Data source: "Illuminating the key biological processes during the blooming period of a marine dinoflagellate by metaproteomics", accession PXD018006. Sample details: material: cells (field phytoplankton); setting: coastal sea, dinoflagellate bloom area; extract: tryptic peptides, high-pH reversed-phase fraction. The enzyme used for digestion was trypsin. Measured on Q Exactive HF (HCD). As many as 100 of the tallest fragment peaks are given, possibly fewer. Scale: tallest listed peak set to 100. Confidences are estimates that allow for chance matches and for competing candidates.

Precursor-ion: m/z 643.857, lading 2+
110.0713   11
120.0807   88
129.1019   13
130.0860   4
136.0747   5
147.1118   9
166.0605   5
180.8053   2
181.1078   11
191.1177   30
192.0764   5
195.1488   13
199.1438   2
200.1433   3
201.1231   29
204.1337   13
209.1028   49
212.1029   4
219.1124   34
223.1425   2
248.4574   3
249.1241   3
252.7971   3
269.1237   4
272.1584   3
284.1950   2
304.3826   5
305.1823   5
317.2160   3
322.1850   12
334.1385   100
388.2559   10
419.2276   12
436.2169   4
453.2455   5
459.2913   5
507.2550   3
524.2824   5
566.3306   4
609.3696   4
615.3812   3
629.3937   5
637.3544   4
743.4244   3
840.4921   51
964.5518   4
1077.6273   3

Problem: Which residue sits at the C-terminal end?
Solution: Lysine, K.

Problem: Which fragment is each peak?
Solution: 120.0807 is immonium F, 129.1019 is y1-H2O+, 130.0860 is y1-NH3+, 147.1118 is y1+, 191.1177 is a2+, 204.1337 is y2+, 212.1029 is int(PN), 219.1124 is b2+, 269.1237 is int(PNG), 317.2160 is y3+, 334.1385 is b3+, 388.2559 is y4+, 453.2455 is int(PNGLA), 459.2913 is y5+, 524.2824 is int(PNGLAA), 629.3937 is y7+, 840.4921 is y9+

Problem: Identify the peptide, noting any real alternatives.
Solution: FADIPNGLAALGK - 0.99

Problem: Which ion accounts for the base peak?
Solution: Ion b3+ is the peak at m/z 334.1385: the first 3 residues (FAD), charge 1+.

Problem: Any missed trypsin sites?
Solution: The peptide contains none.